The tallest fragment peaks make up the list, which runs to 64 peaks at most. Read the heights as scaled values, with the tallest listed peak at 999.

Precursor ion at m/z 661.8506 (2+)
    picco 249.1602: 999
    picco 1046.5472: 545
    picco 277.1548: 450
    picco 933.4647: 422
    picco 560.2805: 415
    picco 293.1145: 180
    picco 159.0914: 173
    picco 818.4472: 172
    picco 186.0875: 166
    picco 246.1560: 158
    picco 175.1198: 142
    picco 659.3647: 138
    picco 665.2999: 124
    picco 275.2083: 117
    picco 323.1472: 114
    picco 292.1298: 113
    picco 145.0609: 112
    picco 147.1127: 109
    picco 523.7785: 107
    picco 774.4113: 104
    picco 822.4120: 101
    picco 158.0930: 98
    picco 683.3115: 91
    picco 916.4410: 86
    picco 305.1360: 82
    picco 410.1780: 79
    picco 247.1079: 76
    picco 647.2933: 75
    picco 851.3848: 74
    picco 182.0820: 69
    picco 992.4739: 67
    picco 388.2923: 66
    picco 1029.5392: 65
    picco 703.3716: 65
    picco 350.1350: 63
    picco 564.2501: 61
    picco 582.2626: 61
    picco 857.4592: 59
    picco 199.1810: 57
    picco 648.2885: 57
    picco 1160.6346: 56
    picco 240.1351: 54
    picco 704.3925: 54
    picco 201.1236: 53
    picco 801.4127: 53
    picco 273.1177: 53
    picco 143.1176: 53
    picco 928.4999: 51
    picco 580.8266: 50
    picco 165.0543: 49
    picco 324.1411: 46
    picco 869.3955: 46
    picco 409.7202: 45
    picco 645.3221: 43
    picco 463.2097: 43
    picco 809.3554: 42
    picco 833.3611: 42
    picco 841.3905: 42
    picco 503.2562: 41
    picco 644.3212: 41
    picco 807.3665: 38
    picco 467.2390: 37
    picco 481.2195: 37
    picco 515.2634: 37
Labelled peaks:
- 147.1127: y1 +K
- 275.2083: y2 +K
- 388.2923: y3 +I
- 704.3925: y6 +SND
- 409.7202: y7²⁺ +N
- 933.4647: y8 +D
- 467.2390: y8²⁺
- 1046.5472: y9 +L
- 523.7785: y9²⁺
- 277.1548: b2 +YL
- 801.4127: y7-NH3
- 916.4410: y8-NH3
- 515.2634: y9-NH3²⁺
- 249.1602: a2
Peptide candidates: {"YLLDNSNDIKK": "99%"}
Modifications: none; Chemical formula: C58H95N15O20; Monoisotopic mass: 1321.6878 Da; Mass error: -0.9 ppm; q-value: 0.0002; Precursor neutral mass: 1321.687 Da

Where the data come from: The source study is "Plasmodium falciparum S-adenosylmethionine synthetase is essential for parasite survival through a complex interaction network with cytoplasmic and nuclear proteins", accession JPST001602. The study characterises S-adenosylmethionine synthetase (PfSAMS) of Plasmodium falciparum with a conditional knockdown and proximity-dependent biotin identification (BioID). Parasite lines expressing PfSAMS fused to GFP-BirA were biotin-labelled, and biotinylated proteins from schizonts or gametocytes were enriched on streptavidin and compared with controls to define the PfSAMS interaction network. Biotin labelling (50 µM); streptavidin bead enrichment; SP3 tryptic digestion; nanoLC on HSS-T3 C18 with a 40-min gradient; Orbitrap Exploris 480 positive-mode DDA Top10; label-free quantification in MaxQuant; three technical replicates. Recorded for this sample: organism: Plasmodium falciparum; strain: NF54; extract: streptavidin pull-down of biotinylated proteins; method: nanoLC-MS/MS Orbitrap Exploris 480 DDA positive mode. enzyme=trypsin. The method of fragmentation was HCD.